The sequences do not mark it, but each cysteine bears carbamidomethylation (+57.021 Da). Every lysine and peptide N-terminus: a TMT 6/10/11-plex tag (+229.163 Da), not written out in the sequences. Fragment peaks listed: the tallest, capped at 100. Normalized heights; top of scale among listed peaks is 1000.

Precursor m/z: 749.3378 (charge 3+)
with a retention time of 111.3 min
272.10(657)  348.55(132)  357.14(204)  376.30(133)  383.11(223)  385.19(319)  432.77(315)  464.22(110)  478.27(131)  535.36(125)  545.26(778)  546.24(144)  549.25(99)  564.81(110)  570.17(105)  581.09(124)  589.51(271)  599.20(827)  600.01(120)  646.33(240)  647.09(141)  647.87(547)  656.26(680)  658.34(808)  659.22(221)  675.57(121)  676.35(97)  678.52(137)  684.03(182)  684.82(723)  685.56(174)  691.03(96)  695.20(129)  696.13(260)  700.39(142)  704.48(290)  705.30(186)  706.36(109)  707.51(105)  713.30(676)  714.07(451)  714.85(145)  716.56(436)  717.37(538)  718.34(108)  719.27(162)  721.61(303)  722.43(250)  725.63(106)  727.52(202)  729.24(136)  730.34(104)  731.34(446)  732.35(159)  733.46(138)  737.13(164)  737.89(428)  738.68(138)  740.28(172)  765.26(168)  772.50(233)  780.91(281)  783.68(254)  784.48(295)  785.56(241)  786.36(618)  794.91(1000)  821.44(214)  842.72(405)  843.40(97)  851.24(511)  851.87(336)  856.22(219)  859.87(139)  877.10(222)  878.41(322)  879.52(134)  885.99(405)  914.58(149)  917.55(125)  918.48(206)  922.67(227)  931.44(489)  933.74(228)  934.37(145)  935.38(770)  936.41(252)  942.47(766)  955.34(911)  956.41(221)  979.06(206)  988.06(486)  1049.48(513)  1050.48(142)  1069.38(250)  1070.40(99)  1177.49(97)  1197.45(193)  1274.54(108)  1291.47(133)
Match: GDM[Oxidation]M[Oxidation]CVNQNGGYLCIPR (0.99)
Mods: oxidation on M3 and oxidation on M4
Formula: C88[13C]4H149N26[15N]O30S4
Calculated monoisotopic mass: 2244.9951 Da
Bonds covered: 12 of 16
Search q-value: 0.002
From protein: Fibulin-5 (Fbln5, Q9WVH9)
Position in protein: 55-71
Organism: Mus musculus
Precursor neutral mass: 2244.992 Da
Order taken from the database: G1-M3, M4-C5, P16-R17
Assigned peaks: b12++ at 794.91 | b6 at 955.34 | b8++ at 599.20 | y5 at 658.34 | y4 at 545.26 | y8 at 935.38 | b10++ at 684.82 | b9++ at 656.26 | b11++ at 713.30 | y2 at 272.10 | y9 at 1049.48 | b13++ at 851.24 | b14++ at 931.44 | b15++ at 988.06 | y7 at 878.41 | y3 at 385.19 | y10++ at 589.51 | y12++ or b4 at 696.13 | y8 iso1 at 936.41 | b7 at 1069.38 | y11++ at 646.33 | b6 iso1 at 956.41 | y5 iso1 at 659.22 | b5 at 856.22 | y6 at 821.44 | b15-H2O++ at 979.06 | b8 at 1197.45 | y4 iso1 at 546.24 | y9 iso1 at 1050.48 | y7 iso1 at 879.52 | b3 at 549.25 | b7 iso1 at 1070.40 | y10 at 1177.49

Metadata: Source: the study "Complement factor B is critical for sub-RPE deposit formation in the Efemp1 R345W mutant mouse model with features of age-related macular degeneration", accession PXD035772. The sample was sourced from Mus musculus. Peptides were produced with trypsin as the protease. Setup: Orbitrap Fusion Lumos, CID. Fragment m/z values are accurate only to about 0.5.